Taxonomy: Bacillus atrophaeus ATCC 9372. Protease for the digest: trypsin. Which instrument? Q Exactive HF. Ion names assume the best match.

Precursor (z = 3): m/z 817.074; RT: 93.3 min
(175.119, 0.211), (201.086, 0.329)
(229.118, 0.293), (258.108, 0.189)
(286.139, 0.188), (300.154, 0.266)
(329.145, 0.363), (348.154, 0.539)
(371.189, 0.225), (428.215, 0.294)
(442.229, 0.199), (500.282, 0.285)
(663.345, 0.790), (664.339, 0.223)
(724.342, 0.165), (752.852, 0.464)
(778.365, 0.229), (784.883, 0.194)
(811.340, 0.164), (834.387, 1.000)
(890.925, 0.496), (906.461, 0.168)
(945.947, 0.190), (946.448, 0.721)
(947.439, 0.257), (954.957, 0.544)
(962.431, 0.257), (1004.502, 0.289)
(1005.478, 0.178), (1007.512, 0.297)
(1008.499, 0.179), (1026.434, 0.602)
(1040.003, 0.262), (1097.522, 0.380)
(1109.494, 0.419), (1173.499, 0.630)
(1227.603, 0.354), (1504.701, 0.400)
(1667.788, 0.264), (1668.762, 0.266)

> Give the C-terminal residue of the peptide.
Arginine, symbol R.

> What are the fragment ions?
y1 +R = 175.119, y4 +PVE = 500.282, y5 +Y = 663.345, y6 +D = 778.365, y7 +K = 906.461, y8 +T = 1007.512, y10 +GY = 1227.603, y12++ +GY = 724.342, y13 +G = 1504.701, y13++ = 752.852, y14 +Y = 1667.788, y14++ = 834.387, y15++ +I = 890.925, y16++ +Q = 954.957, y17++ +V = 1004.502, y18++ +A = 1040.003, y19++ +D = 1097.522, b4 = 371.189, b5 +A = 442.229, y16-H2O++ = 945.947, y16-NH3++ = 946.448, int ID = 229.118, int DAV = 286.139, int AID = 300.154

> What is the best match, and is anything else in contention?
#1 AAIDAVQIYGGYGYTKDYPVER [0.99]